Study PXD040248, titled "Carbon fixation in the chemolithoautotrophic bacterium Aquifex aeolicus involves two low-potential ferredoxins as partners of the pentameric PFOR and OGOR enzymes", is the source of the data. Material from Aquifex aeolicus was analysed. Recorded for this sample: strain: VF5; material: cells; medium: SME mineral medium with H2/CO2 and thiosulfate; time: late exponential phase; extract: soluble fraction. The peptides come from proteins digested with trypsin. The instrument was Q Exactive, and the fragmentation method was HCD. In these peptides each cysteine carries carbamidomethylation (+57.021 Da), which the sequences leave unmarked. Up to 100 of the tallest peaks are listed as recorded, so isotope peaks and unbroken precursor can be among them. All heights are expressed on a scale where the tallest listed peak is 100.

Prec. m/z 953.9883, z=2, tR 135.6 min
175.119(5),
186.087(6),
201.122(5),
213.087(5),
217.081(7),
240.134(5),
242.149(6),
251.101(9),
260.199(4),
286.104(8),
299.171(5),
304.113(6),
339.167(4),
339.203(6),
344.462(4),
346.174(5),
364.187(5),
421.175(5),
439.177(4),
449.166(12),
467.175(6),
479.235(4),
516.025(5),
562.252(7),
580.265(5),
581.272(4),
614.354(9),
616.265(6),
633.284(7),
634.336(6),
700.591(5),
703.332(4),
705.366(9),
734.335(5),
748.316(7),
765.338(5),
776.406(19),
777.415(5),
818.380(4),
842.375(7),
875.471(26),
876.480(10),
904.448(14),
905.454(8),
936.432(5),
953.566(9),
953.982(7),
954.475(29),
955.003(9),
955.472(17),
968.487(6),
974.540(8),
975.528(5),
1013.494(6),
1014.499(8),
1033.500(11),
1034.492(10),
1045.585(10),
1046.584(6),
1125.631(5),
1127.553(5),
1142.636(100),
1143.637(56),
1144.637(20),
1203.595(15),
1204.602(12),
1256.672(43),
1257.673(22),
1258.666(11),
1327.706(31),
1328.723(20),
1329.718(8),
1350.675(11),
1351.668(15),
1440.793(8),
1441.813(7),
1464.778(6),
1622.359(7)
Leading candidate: SESYLANPAVVAASAIMGR
Reliability: 0.99
Mods: none; Molecular formula: C82H135N23O27S; Precursor error: +0.1 ppm; Cleavages seen: 13 of 18; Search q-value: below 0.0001; Protein: 3-isopropylmalate dehydratase large subunit (leuC, O67078); Position in protein: 398-416; Taxon: Aquifex aeolicus; Precursor neutral mass: 1905.962 Da
Peak assignments: 175.119 -> y1; 186.087 -> int AN; 217.081 -> b2; 242.149 -> int VAA; 251.101 -> int SY; 286.104 -> b3-H2O; 299.171 -> int LAN; 304.113 -> b3; 346.174 -> int SYL-H2O; 364.187 -> int SYL; 449.166 -> b4-H2O; 467.175 -> b4; 562.252 -> b5-H2O; 580.265 -> b5; 633.284 -> b6-H2O; 634.336 -> y6; 705.366 -> y7; 748.316 -> b7-NH3; 765.338 -> b7; 776.406 -> y8; 777.415 -> y8 M+1; 875.471 -> y9; 876.480 -> y9 M+1; 953.982 -> prec 2+; 974.540 -> y10; 1014.499 -> b10-H2O; 1045.585 -> y11; 1046.584 -> y11 M+1; 1142.636 -> y12; 1143.637 -> y12 M+1; 1144.637 -> y12 M+2; 1256.672 -> y13; 1257.673 -> y13 M+1; 1258.666 -> y13 M+2; 1327.706 -> y14; 1440.793 -> y15